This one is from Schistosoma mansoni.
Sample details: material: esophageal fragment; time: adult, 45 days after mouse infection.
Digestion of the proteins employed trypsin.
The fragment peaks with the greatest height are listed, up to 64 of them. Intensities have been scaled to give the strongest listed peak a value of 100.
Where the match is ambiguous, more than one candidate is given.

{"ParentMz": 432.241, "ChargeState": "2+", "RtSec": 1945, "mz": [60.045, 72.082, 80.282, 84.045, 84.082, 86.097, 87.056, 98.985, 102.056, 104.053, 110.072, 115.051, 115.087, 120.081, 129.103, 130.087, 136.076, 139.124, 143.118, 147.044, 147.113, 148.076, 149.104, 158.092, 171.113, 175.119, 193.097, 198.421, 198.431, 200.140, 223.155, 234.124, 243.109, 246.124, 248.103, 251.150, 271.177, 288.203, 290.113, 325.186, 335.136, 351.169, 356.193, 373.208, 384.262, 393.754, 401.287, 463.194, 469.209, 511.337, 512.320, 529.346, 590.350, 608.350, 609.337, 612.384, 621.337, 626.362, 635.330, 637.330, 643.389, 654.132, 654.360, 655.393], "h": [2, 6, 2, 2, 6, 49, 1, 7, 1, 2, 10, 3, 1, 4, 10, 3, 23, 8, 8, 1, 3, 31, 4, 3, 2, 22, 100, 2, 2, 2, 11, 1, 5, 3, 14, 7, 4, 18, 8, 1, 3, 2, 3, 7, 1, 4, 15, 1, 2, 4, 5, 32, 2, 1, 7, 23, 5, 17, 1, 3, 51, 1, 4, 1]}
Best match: NQGYIIR
Certainty: 90%
PTMs: none
Formula: C38H62N12O11
Explained intensity: 24%
Backbone bonds with an ion: 4 of 6
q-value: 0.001
Protein: EF-hand domain-containing protein (A0A5K4FDT6)
Protein's organism: Schistosoma mansoni
Neutral mass: 862.467 Da
Peaks accounted for:
84.045 imm(Q-NH3)
86.097 imm(L/I)
87.056 a(1)
136.076 imm(Y)
158.092 y(1)-NH3
175.119 y(1)
243.109 b(2)
271.177 y(2)-NH3
288.203 y(2)
384.262 y(3)-NH3
401.287 y(3)
463.194 b(4)